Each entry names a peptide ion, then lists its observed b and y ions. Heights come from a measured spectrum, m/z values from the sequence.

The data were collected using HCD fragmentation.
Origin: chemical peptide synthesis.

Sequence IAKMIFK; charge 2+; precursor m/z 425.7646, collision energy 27
MZ=147.113|INT=18 [y1] MZ=185.128|INT=25 [b2] MZ=279.178|INT=1 [b5(2+)] MZ=294.181|INT=15 [y2] MZ=313.223|INT=3 [b3] MZ=333.704|INT=18 [y5(2+)] MZ=369.223|INT=28 [y6(2+)] MZ=407.265|INT=10 [y3]
MZ=444.264|INT=13 [b4] MZ=538.306|INT=30 [y4] MZ=557.348|INT=7 [b5] MZ=666.401|INT=71 [y5] MZ=704.416|INT=7 [b6] MZ=737.438|INT=100 [y6]

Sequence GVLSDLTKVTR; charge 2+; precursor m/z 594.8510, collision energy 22
MZ=157.097|INT=7 [b2] MZ=175.119|INT=7 [y1] MZ=270.181|INT=22 [b3] MZ=276.167|INT=7 [y2] MZ=375.235|INT=9 [y3] MZ=460.264|INT=34 [y8(2+)] MZ=516.806|INT=100 [y9(2+)] MZ=604.378|INT=35 [y5]
MZ=717.462|INT=30 [y6] MZ=832.489|INT=23 [y7] MZ=913.535|INT=8 [b9] MZ=919.521|INT=52 [y8] MZ=1014.583|INT=7 [b10] MZ=1032.605|INT=12 [y9]

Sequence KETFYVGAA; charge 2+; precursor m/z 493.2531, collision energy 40
MZ=161.092|INT=76 [y2] MZ=218.114|INT=22 [y3] MZ=258.145|INT=41 [b2] MZ=317.182|INT=4 [y4] MZ=335.166|INT=2 [b5(2+)] MZ=359.193|INT=17 [b3] MZ=506.261|INT=47 [b4] MZ=669.324|INT=100 [b5]
MZ=768.393|INT=4 [b6] MZ=825.414|INT=17 [b7] MZ=896.451|INT=2 [b8]